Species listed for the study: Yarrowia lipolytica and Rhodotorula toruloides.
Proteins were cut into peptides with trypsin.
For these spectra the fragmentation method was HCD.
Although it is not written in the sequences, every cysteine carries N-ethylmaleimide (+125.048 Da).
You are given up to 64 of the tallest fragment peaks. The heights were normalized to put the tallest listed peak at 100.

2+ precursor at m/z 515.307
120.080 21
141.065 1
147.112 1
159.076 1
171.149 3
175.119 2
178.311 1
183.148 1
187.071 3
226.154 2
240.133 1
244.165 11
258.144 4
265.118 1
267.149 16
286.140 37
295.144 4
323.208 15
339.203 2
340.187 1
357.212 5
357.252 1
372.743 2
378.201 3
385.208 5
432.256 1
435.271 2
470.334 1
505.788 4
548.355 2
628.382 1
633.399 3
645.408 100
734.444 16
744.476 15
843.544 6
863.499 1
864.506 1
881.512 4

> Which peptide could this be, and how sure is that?
ADVVPLFIR (confidence 0.99)

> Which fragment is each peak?
175.119 = y1+, 435.271 = y3+, 548.355 = y4+, 645.408 = y5+, 323.208 = y5++, 744.476 = y6+, 372.743 = y6++, 843.544 = y7+, 187.071 = b2+, 286.140 = b3+, 385.208 = b4+, 628.382 = y5-NH3+, 159.076 = a2+, 258.144 = a3+, 357.212 = a4+, 120.080 = immonium F

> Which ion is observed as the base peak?
The signal at m/z 645.408 is annotated y5+: the last 5 residues (PLFIR), charge 1+.

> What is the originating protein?
Armadillo-type fold domain containing protein (Rt10032_c01g0297, A0A511K7G4, Rhodotorula toruloides), residues 1207 to 1215 (not unique: other genes encoding it, 3).

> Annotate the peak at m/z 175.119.
The identity of the m/z 175.119 peak is y1+: the last residue (R), charge 1+.

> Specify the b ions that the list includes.
b2, b3 and b4.